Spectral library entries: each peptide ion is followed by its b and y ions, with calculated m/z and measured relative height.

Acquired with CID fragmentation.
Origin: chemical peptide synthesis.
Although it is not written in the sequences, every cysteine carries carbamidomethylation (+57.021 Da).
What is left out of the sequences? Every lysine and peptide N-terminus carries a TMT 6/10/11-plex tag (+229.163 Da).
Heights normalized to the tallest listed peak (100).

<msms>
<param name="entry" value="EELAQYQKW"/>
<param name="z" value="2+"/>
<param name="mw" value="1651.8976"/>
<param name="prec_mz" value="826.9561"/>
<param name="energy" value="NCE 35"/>
<m_z>359.213 488.255 562.355 601.339 672.377 690.414 724.911 800.435 853.477 963.498 981.536 1052.573 1091.557 1165.657 1294.699</m_z>
<intensity>15.0 33.0 23.0 29.0 30.0 19.0 100.0 33.0 31.0 22.0 23.0 36.0 20.0 27.0 16.0</intensity>
<assignment>"b1" "b2" "y2" "b3" "b4" "y3" "b8^2" "b5" "y4" "b6" "y5" "y6" "b7" "y7" "y8"</assignment>
</msms>

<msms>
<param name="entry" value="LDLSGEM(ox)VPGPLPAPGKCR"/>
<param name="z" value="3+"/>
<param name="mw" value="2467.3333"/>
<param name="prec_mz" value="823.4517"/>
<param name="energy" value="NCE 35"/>
<m_z>423.745 458.281 507.789 571.365 612.858 658.397 689.895 844.461 846.482 905.979 917.519 991.497 1006.037 1014.572 1063.550 1090.565 1224.708 1378.783</m_z>
<intensity>15.4 30.8 30.8 7.7 15.4 15.4 100.0 15.4 15.4 7.7 7.7 23.1 30.8 46.1 15.4 53.9 7.7 30.8</intensity>
<assignment>"y5^2" "b2" "y7^2" "b3" "y9^2" "b4" "y11^2" "b6" "y5" "y15^2" "y6" "b7" "y17^2" "y7" "y18^2" "b8" "y9" "y11"</assignment>
</msms>

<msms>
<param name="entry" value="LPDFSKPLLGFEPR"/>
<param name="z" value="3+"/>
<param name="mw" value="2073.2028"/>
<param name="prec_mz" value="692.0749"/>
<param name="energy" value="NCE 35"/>
<m_z>272.172 343.254 555.334 573.850 605.304 643.395 678.918 718.388 735.460 760.445 763.971 789.434 817.959 837.505 866.485 902.026 928.525 950.553 1146.692</m_z>
<intensity>27.0 17.0 30.0 11.0 4.0 3.0 3.0 2.0 14.0 69.0 5.0 2.0 1.0 7.0 60.0 100.0 10.0 4.0 1.0</intensity>
<assignment>"y2" "b1" "b3" "b6^2" "y5" "y9^2" "b8^2" "y6" "b9^2" "y11^2" "b10^2" "b5" "y12^2" "b11^2" "y13^2" "b12^2" "y8" "b13^2" "b6"</assignment>
</msms>

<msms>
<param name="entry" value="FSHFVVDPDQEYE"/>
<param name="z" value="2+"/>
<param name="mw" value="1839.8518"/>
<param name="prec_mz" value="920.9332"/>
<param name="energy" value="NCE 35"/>
<m_z>311.124 377.239 464.271 531.284 568.225 579.811 601.330 637.324 701.354 748.398 765.875 780.305 847.466 895.332 946.535 994.400 1061.562 1093.468 1240.537 1273.641 1401.700</m_z>
<intensity>1.0 1.0 2.0 5.0 3.0 1.0 7.0 6.0 7.0 23.0 51.0 43.0 58.0 14.0 46.0 4.0 100.0 3.0 2.0 10.0 2.0</intensity>
<assignment>"y2" "b1" "b2" "b7^2" "y4" "b8^2" "b3" "b9^2" "b10^2" "b4" "b11^2" "y6" "b5" "y7" "b6" "y8" "b7" "y9" "y10" "b9" "b10"</assignment>
</msms>

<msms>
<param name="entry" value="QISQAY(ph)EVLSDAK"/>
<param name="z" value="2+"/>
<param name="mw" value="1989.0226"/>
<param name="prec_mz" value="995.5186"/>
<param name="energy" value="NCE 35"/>
<m_z>358.229 376.276 431.266 447.313 471.313 495.787 558.345 562.340 617.302 649.372 686.403 757.441 760.366 762.456 816.908 861.524 1000.470 1129.513 1228.581 1233.597 1304.634 1341.665 1428.697 1432.692 1519.724 1543.724 1614.761 1632.808</m_z>
<intensity>22.0 30.0 2.0 100.0 30.0 1.0 18.0 12.0 5.0 32.0 18.0 20.0 4.0 23.0 6.0 22.0 3.0 16.0 23.0 10.0 20.0 24.0 4.0 2.0 27.0 40.0 11.0 13.0</intensity>
<assignment>"b1" "y1" "y6^2" "y2" "b2" "y7^2" "b3" "y3" "y8^2" "y4" "b4" "b5" "y11^2" "y5" "y12^2" "y6" "b6" "b7" "b8" "y8" "y9" "b9" "b10" "y10" "y11" "b11" "b12" "y12"</assignment>
</msms>

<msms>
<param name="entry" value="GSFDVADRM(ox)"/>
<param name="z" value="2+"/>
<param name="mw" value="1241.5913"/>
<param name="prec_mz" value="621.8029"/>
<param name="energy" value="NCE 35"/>
<m_z>322.154 539.280 607.287 636.319 735.387 806.425 921.452</m_z>
<intensity>22.2 27.8 50.0 100.0 11.1 11.1 66.7</intensity>
<assignment>"y2" "b8^2" "y5" "b4" "b5" "b6" "b7"</assignment>
</msms>

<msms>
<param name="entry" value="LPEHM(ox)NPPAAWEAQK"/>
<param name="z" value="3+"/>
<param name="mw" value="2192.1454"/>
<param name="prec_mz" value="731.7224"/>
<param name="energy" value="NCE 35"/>
<m_z>343.254 353.708 376.276 427.226 484.247 504.334 532.773 565.314 569.350 575.371 581.300 613.840 616.818 652.337 670.862 704.414 706.409 744.379 745.377 809.898 812.909 845.416 853.444 877.430 890.493 909.446 925.956 961.530 967.487 1032.568 1129.620 1226.673 1303.667 1340.716</m_z>
<intensity>4.0 6.0 7.0 6.0 17.0 10.0 19.0 2.0 6.0 23.0 2.0 100.0 25.0 33.0 5.0 24.0 11.0 1.0 5.0 26.0 4.0 13.0 7.0 1.0 24.0 7.0 5.0 15.0 34.0 3.0 10.0 9.0 1.0 2.0</intensity>
<assignment>"b1" "b4^2" "y1" "b5^2" "b6^2" "y2" "b7^2" "y8^2" "b3" "y3" "b8^2" "y9^2" "b9^2" "b10^2" "y10^2" "y4" "b4" "y11^2" "b11^2" "b12^2" "y12^2" "b13^2" "b5" "y13^2" "y5" "b14^2" "y14^2" "y6" "b6" "y7" "y8" "y9" "b10" "y10"</assignment>
</msms>

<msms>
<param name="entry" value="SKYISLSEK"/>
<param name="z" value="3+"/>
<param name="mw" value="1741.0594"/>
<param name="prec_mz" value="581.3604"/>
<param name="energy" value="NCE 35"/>
<m_z>317.202 337.734 376.276 419.265 475.807 505.318 519.323 592.350 619.381 674.460 683.903 705.434 713.440 792.466 837.523 905.551 950.608 1037.640 1068.614</m_z>
<intensity>1.0 6.0 12.0 32.0 46.0 12.0 31.0 22.0 12.0 4.0 15.0 11.0 6.0 100.0 2.0 5.0 2.0 1.0 2.0</intensity>
<assignment>"b1" "b2^2" "y1" "b3^2" "b4^2" "y2" "b5^2" "y3" "b7^2" "b2" "b8^2" "y4" "y8^2" "y5" "b3" "y6" "b4" "b5" "y7"</assignment>
</msms>

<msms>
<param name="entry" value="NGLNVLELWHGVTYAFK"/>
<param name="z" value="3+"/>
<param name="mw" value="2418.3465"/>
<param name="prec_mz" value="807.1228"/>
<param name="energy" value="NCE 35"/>
<m_z>344.213 376.276 401.235 514.319 523.344 576.324 594.381 628.362 669.364 703.393 725.906 727.430 731.904 757.445 781.438 790.427 831.962 840.514 846.969 858.492 896.503 913.494 949.012 953.525 957.561 969.557 1010.067 1014.582 1022.546 1038.578 1082.641 1151.641 1268.720 1337.720 1405.779</m_z>
<intensity>2.0 28.0 2.0 4.0 36.0 29.0 40.0 14.0 13.0 27.0 8.0 25.0 40.0 49.0 39.0 7.0 8.0 16.0 3.0 75.0 2.0 18.0 36.0 3.0 27.0 39.0 5.0 100.0 9.0 8.0 56.0 30.0 44.0 7.0 1.0</intensity>
<assignment>"b1" "y1" "b2" "b3" "y2" "y8^2" "y3" "b4" "y9^2" "b10^2" "y10^2" "b5" "b11^2" "y4" "b12^2" "y11^2" "b13^2" "b6" "y12^2" "y5" "y13^2" "b14^2" "b15^2" "y14^2" "y6" "b7" "y15^2" "y7" "b16^2" "y16^2" "b8" "y8" "b9" "y9" "b10"</assignment>
</msms>